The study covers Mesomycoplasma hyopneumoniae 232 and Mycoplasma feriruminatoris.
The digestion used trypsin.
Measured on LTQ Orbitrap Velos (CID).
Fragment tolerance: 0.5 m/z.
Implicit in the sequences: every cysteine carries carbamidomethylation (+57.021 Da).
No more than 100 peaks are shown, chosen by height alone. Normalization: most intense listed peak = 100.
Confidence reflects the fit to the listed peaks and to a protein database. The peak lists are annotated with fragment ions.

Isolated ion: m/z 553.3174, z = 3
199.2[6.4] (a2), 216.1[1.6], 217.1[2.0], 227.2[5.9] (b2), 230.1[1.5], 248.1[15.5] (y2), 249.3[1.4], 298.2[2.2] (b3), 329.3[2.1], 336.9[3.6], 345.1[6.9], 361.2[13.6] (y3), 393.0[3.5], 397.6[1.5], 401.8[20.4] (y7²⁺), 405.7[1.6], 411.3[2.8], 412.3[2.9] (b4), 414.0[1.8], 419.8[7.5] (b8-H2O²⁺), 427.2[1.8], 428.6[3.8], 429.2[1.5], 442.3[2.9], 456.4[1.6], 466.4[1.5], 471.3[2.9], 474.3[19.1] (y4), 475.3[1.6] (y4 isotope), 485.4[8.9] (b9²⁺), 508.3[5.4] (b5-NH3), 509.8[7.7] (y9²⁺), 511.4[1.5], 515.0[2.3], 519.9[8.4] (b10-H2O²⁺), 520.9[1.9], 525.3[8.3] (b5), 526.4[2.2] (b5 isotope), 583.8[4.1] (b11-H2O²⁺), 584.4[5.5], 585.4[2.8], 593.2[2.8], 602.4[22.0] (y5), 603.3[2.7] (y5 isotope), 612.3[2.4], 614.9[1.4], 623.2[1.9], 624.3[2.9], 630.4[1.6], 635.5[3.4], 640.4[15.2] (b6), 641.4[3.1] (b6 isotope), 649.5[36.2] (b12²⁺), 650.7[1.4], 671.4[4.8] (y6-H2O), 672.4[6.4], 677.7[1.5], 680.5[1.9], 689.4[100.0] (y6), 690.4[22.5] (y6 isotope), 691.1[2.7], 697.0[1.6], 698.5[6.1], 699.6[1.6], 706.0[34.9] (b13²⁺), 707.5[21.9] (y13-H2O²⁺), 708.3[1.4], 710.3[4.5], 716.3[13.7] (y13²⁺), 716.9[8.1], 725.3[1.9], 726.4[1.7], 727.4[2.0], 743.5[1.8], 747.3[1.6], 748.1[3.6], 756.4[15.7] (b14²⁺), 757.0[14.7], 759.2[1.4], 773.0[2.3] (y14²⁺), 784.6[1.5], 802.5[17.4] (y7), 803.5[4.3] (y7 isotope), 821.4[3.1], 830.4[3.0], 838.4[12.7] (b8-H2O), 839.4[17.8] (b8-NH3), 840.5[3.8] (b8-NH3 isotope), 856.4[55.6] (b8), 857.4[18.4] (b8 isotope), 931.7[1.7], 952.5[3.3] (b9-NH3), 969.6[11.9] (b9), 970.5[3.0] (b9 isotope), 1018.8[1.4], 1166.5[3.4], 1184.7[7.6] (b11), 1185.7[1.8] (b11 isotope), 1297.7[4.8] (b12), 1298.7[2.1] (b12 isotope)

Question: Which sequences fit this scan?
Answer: LLANLDSEISQIITK
Assignment confidence: 99%

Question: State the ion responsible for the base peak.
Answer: The m/z 689.4 peak is y6, meaning the last 6 residues (SQIITK), charge 1+.